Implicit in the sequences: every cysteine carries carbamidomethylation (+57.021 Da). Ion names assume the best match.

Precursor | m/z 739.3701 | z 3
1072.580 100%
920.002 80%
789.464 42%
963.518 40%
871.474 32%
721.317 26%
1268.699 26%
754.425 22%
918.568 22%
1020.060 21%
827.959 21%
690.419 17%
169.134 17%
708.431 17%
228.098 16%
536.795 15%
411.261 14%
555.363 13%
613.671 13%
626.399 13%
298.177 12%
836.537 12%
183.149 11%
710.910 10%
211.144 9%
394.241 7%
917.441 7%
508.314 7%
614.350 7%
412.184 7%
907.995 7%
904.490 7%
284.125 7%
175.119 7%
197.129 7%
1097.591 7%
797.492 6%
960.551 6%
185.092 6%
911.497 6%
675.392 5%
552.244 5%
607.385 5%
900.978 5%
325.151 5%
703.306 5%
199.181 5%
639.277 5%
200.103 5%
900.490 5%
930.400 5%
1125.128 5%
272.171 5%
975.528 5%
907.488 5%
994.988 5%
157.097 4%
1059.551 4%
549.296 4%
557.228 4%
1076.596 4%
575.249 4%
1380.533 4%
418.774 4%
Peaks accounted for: y10+ 1072.580, y7+ 789.464, y12+ 1268.699, b2+ 228.098, y10++ 536.795, b4+ 412.184, y8+ 904.490, PAD internal 284.125, y1+ 175.119, b6-H2O+ 552.244, b3+ 325.151, b7-H2O+ 639.277, a2+ 200.103, b9-H2O+ 930.400, y9+ 975.528
Putative peptide: [Formyl]-AQPSSASYQPVPADPFAIVSR
Estimated probability: 40%
Also possible: other (60%)
Observed mass: 2215.088 Da

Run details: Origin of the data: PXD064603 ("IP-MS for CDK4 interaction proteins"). Biological source: Homo sapiens. The sample was digested using trypsin. Instrument: Orbitrap Fusion Lumos; fragmentation: HCD.